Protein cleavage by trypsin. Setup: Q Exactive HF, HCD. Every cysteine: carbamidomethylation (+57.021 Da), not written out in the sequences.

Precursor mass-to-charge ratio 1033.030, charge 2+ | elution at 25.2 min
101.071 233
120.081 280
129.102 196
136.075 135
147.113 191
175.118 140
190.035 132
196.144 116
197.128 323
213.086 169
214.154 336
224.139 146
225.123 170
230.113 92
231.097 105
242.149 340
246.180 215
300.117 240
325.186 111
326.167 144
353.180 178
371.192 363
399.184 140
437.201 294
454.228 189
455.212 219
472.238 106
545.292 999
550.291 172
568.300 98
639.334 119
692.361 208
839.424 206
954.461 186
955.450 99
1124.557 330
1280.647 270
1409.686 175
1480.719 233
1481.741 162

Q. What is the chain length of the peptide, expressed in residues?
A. 19 amino acid residues.

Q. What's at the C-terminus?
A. Lysine, K.

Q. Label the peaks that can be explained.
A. y1 (147.113), y2 (246.180), y5 (545.292), y6 (692.361), y7 (839.424), y8 (954.461), y10 (1124.557), y12 (1280.647), y13 (1409.686), y14 (1480.719), b2 (242.149), b3 (371.192), b4 (472.238), y1-H2O (129.102), b2-H2O (224.139), b2-NH3 (225.123), b3-H2O (353.180), b4-H2O (454.228), b4-NH3 (455.212), b5-NH3 (568.300), b6-NH3 (639.334), a1 (101.071), a2 (214.154), int(ET-H2O) (213.086), int(ET) (231.097), int(PSD) (300.117), int(PSDV) (399.184), F immonium (120.081)

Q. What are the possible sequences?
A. QLETLAEGVGIDFFPSDVK
Estimated confidence: 99%

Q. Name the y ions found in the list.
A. y1, y2, y5, y6, y7, y8, y10, y12, y13 and y14.

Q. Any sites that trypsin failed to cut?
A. None were missed.

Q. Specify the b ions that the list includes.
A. b2, b3 and b4.